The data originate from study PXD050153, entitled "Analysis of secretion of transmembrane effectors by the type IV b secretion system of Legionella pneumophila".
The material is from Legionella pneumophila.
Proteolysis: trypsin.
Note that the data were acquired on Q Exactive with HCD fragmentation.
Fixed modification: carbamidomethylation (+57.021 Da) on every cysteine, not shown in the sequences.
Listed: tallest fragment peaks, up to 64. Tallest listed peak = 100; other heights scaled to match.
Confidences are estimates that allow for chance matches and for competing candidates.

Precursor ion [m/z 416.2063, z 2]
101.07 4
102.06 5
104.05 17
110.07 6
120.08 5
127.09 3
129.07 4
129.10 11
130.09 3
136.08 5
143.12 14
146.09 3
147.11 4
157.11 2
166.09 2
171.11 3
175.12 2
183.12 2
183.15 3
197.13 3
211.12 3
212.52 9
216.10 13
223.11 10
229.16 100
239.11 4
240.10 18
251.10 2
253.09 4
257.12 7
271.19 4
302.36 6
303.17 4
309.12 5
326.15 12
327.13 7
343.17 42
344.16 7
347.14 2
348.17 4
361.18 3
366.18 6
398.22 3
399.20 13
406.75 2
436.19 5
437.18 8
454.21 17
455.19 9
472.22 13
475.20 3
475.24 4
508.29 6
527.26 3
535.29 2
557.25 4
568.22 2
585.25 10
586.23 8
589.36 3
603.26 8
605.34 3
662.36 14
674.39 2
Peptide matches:
  QQSQMPL (good)
Monoisotopic mass: 830.3956 Da
Explained intensity: 50%
Bonds covered: 4 of 6
Neutral mass: 830.398 Da
Peptide ends: one end was not made by the enzyme
Residues whose order the peaks leave open: P6-L7
Explained peaks:
ion	m/z
a1	101.07
M immonium	104.05
int. QS	216.10
y2	229.16
b2-H2O	239.11
b2-NH3	240.10
b2	257.12
b3-H2O	326.15
b3-NH3	327.13
b3	344.16
int. SQM	347.14
b4-H2O	454.21
b4-NH3	455.19
b4	472.22
int. QSQM	475.20
b5-H2O	585.25
b5-NH3	586.23
b5	603.26